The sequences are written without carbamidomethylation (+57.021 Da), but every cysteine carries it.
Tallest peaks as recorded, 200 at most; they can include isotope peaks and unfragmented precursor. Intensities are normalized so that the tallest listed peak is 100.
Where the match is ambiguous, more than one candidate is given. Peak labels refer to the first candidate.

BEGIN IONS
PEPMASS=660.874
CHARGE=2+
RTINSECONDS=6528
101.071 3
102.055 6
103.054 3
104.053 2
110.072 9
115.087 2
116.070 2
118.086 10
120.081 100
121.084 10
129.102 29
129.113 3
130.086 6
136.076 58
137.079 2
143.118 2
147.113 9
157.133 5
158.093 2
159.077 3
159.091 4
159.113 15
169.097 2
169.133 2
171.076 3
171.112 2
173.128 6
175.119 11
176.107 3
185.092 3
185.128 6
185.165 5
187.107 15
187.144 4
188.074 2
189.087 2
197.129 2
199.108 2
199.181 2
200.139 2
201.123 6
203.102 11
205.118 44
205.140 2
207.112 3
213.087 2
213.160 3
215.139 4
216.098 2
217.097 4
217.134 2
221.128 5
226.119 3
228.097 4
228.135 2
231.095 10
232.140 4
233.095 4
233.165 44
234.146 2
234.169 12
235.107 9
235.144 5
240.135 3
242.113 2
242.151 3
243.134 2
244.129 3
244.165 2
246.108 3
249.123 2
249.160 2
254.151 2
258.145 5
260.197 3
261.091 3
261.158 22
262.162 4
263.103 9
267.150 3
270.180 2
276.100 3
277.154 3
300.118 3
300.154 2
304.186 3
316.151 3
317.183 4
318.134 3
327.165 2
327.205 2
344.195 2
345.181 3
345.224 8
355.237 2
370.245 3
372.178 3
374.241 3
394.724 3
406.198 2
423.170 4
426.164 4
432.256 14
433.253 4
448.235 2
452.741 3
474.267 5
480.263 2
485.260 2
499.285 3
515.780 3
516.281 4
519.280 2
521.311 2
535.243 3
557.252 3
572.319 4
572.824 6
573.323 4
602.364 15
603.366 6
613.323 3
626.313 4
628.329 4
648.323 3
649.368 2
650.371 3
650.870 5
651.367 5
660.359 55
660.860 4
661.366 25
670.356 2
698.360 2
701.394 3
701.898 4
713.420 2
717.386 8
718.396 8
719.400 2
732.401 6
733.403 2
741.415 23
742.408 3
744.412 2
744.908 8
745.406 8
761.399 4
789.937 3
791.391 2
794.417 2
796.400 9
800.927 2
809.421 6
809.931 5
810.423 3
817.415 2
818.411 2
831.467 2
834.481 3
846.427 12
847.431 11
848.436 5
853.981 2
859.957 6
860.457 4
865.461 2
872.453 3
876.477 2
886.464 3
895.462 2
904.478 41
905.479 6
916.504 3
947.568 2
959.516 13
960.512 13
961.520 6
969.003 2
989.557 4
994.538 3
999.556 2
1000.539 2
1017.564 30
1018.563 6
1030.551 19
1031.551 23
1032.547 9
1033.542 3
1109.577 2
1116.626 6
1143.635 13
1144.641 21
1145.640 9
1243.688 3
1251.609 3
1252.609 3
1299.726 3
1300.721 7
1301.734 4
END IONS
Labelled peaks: 118.09: y1; 205.12: y2; 304.19: y3; 370.25: b3; 499.29: b4; 628.33: b5; 741.42: b6; 904.48: b7; 452.74: b7 2+; 1017.56: b8; 1116.63: b9; 187.11: y2-H2O; 240.14: b2-NH3; 886.46: b7-H2O; 999.56: b8-H2O; 1000.54: b8-NH3; 713.42: a6; 876.48: a7; 372.18: IEE internal; 406.20: ELY internal; 485.26: IEEL internal; 519.28: ELYL internal; 535.24: EELY internal; 101.07: immonium Q; 102.06: immonium E; 136.08: immonium Y; 137.08: immonium Y 13C; 905.48: b7 13C; 1018.56: b8 13C
Ranking:
1. KQIEELYLVSV, secure
Mods: none
Theoretical neutral mass: 1319.7337 Da
Bonds covered: 8 of 10
Protein match: Long-chain-fatty-acid--CoA ligase 6 (Acsl6, Q91WC3)
Taxon: Mus musculus
Observed mass: 1319.733 Da
Residues the ladder does not order: K1-I3

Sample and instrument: Organism: Mus musculus. Conditions of this sample: genotype: wild type; material: forebrain; extract: integral membrane fraction (carbonate-extracted); time: adult. Digested with trypsin.